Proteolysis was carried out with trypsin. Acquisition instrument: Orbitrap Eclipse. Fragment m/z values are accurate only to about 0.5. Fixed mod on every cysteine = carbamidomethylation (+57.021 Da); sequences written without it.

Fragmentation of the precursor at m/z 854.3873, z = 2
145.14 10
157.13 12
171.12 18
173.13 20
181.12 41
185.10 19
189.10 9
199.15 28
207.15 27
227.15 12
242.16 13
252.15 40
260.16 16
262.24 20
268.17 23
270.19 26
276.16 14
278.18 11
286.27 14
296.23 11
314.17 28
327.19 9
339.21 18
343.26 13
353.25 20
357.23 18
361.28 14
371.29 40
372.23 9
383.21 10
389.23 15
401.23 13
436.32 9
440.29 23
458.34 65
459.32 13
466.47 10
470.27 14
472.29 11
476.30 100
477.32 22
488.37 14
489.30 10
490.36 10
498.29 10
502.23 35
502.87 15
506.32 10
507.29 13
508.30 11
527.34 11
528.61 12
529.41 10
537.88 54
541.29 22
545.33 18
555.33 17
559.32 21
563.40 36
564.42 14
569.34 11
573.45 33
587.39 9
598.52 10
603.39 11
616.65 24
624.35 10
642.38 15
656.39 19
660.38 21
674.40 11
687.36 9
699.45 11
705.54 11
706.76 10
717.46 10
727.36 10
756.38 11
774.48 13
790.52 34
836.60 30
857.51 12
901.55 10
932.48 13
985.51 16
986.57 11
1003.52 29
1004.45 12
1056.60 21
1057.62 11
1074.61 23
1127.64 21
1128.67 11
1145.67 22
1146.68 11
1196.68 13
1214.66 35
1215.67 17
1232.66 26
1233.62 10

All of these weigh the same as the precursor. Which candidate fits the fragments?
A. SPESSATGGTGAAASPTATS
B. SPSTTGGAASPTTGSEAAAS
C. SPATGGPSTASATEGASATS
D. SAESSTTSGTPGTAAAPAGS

SPESSATGGTGAAASPTATS, labeled A. b and y ions matched to peaks: 18 for A, 1 for B, 8 for C and 2 for D.

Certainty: 99%
Identified fragments:
mz,ion
157.13,a2
185.10,b2
207.15,y2
278.18,y3
286.27,a3
296.23,b3-H2O
314.17,b3
361.28,y4-H2O
383.21,b4-H2O
401.23,b4
458.34,y5-H2O
459.32,y5-H2O 13C
470.27,b5-H2O
476.30,y5
477.32,y5 13C
488.37,b5
541.29,b6-H2O
545.33,y6-H2O
559.32,b6
563.40,y6
564.42,y6 13C
642.38,b7-H2O
660.38,b7
699.45,b8-H2O
705.54,y8
717.46,b8
756.38,b9-H2O
774.48,b9
932.48,b11
985.51,b12-H2O
986.57,b12-H2O 13C
1003.52,b12
1004.45,b12 13C
1074.61,b13
1145.67,b14
1146.68,b14 13C
1214.66,b15-H2O
1215.67,b15-H2O 13C
1232.66,b15
1233.62,b15 13C